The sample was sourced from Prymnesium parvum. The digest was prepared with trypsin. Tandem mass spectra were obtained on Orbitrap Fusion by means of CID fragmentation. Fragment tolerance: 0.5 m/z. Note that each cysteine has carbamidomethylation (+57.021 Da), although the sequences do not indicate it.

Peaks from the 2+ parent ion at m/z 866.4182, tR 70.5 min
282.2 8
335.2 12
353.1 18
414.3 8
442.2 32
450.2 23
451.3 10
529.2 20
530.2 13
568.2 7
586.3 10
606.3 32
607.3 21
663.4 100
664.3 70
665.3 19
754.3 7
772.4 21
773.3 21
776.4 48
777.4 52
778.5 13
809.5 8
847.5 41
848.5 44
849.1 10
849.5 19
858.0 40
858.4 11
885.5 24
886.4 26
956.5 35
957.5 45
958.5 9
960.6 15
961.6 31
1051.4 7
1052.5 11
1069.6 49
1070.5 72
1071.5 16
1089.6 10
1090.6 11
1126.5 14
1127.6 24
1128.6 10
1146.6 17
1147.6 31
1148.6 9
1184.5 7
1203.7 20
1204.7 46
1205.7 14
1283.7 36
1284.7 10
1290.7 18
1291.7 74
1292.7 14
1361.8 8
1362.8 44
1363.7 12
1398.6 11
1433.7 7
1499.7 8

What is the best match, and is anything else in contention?
DPSAASGGELALGGVDTSK
Assignment confidence: 99%

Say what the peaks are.
663.4 y(7), 1069.6 b(12), 776.4 y(8), 847.5 y(9), 956.5 b(11), 606.3 y(6), 442.2 b(5), 885.5 b(10), 450.2 y(4), 772.4 b(9), 529.2 b(6), 1203.7 y(13), 1290.7 y(14), 353.1 b(4)-H2O, 1146.6 y(12), 960.6 y(10), 1126.5 b(13), 335.2 y(3), 1089.6 y(11), 586.3 b(7), 1361.8 y(15), 282.2 b(3)-H2O, 414.3 a(5), 754.3 b(9)-H2O, 568.2 b(7)-H2O, 1051.4 b(12)-H2O

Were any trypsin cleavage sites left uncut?
Missed cleavages: none.